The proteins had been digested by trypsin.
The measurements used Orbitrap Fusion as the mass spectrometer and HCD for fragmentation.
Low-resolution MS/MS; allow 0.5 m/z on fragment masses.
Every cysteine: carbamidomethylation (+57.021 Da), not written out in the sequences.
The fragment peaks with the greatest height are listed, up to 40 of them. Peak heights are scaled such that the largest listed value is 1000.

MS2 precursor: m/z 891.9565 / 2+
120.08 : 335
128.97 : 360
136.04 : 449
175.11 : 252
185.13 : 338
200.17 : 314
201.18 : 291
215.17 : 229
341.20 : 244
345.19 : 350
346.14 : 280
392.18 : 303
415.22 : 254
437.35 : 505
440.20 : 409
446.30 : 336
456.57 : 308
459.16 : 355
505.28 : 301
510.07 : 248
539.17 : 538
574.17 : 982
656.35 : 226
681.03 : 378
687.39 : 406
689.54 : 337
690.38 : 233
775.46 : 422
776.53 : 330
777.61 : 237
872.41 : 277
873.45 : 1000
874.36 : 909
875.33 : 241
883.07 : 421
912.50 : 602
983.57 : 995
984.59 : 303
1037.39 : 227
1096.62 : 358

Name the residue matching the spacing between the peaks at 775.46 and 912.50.
The gap is 137.04, which matches histidine (H), residue mass 137.06.

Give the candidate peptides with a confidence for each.
[-17.0265]-QAYLDLIAHEAETAVR
ID confidence: confident

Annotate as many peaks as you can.
y1 = 175.11, y3 = 345.19, y4 = 446.30, y7 = 775.46, y8 = 912.50, y9 = 983.57, y10 = 1096.62, b3 = 346.14, b4 = 459.16, b5 = 574.17, b6 = 687.39, parent-H2O 2+ = 883.07, Y immonium = 136.04, y9 isotope = 984.59

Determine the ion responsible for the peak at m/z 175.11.
The signal at m/z 175.11 is annotated y1: the last residue (R), charge 1+.

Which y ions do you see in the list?
y1, y3, y4, y7, y8, y9 and y10.

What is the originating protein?
Phosphogluconate dehydratase (edd, A0A7Y7UPC5, Sphingomonas sanguinis), residues 23 to 38.

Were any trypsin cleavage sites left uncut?
Zero missed sites.